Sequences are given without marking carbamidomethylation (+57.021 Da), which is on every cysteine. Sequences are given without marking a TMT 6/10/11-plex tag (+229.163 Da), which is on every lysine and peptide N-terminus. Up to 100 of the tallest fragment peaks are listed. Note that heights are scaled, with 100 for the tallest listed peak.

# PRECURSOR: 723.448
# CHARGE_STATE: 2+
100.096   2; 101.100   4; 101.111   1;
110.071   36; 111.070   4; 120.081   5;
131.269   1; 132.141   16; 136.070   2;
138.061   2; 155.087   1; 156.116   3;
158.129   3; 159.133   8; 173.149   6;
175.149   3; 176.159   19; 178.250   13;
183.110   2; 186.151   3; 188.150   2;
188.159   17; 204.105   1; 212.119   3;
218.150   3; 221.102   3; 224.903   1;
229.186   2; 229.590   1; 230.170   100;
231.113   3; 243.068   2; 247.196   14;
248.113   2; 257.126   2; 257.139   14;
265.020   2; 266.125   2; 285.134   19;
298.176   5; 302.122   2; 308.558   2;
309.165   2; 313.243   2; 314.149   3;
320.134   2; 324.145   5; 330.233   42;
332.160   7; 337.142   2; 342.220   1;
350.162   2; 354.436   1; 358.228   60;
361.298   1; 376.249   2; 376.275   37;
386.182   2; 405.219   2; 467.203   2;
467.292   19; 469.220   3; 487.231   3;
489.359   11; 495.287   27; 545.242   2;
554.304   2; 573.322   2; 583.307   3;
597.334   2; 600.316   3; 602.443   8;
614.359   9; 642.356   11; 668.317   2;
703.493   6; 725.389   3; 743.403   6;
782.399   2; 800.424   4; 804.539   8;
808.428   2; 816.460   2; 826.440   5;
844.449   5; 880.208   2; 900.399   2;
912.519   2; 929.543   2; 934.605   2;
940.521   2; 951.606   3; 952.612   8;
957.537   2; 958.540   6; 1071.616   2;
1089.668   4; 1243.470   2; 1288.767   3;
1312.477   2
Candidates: {"QHFTTLIK": "confident"}
Modifications: only the fixed ones
Calculated monoisotopic mass: 1444.8808 Da
Backbone bonds with an ion: 7 of 7
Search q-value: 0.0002
Source protein: Chitinase-3-like protein 1 (CHI3L1, P36222)
Observed mass: 1444.881 Da
Residues the ladder does not order: none
Fragment assignments:
110.071 immonium H
120.081 immonium F
230.170 intact tag
257.139 internal HF-CO
285.134 internal HF
330.233 a1
358.228 b1
376.275 y1
386.182 internal HFT
467.292 a2
487.231 internal HFTT
489.359 y2
495.287 b2
602.443 y3
614.359 a3
642.356 b3
703.493 y4
725.389 b4-H2O
743.403 b4
804.539 y5
816.460 a5
826.440 b5-H2O
844.449 b5
929.543 a6
951.606 y6
957.537 b6

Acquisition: The biological material was derived from Homo sapiens. Digestion protease: trypsin. Spectra from Q Exactive.